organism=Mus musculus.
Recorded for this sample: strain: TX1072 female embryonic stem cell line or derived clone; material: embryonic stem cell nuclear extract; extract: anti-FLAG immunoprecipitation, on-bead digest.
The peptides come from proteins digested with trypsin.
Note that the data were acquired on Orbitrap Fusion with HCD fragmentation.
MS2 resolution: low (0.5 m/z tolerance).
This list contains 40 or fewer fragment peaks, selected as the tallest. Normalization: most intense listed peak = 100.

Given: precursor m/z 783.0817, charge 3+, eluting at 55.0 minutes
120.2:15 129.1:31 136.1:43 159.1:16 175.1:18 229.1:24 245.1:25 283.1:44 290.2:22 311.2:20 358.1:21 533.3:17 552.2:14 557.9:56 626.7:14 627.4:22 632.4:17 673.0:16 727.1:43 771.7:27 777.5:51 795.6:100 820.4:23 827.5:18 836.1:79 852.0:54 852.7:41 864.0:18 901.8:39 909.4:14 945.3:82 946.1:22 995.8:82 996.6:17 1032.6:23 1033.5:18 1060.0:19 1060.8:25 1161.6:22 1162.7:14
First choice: NNETSVIHSLPFGELLAGHRR
Certainty: 99%
Other contenders: nothing close
Molecular formula: C102H163N33O31
Monoisotopic mass: 2346.2193 Da
Explained intensity: 42%
Cleavages seen: 10 of 20
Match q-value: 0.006
Precursor neutral mass: 2346.223 Da
Fragment ions: 120.2 -> immonium F, 175.1 -> y1, 229.1 -> b2, 358.1 -> b3, 626.7 -> y11^2, 727.1 -> y13^2, 795.6 -> y14^2, 820.4 -> b15^2, 852.0 -> y15^2, 901.8 -> y16^2, 945.3 -> y17^2, 995.8 -> y18^2, 1060.0 -> y19^2